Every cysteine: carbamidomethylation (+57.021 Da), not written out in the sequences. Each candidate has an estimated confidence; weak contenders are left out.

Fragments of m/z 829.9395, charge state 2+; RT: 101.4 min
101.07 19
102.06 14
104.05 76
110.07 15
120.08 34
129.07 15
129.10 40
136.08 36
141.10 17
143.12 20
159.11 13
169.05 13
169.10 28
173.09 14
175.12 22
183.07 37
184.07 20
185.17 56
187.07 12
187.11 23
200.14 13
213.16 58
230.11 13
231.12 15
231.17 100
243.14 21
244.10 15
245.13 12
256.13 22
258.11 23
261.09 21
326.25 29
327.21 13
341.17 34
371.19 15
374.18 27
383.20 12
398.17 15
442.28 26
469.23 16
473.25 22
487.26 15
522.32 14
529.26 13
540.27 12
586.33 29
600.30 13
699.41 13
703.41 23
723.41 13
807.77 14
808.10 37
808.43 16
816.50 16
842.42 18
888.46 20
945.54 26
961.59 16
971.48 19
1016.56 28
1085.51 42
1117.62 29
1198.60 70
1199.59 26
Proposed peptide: AGELSAAELENLMVIV
How sure: 0.99
PTMs: none | Theoretical neutral mass: 1657.8597 Da | Mass error: +2.9 ppm | Explained intensity: 32% | Bond coverage: 10 of 15 | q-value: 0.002
Peaks accounted for: 231.17 y(2) | 129.07 b(2) | 258.11 b(3) | 371.19 b(4) | 529.26 b(6) | 600.30 b(7) | 842.42 b(9) | 971.48 b(10) | 1085.51 b(11) | 1198.60 b(12) | 213.16 y(2)-H2O | 101.07 a(2) | 230.11 a(3) | 102.06 Imm-E | 104.05 Imm-M

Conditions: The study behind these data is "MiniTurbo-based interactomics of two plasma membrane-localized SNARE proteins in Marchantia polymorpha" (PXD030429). The sample was taken from Marchantia polymorpha. Cleaved with trypsin. Fragmentation: HCD; instrument: Q Exactive.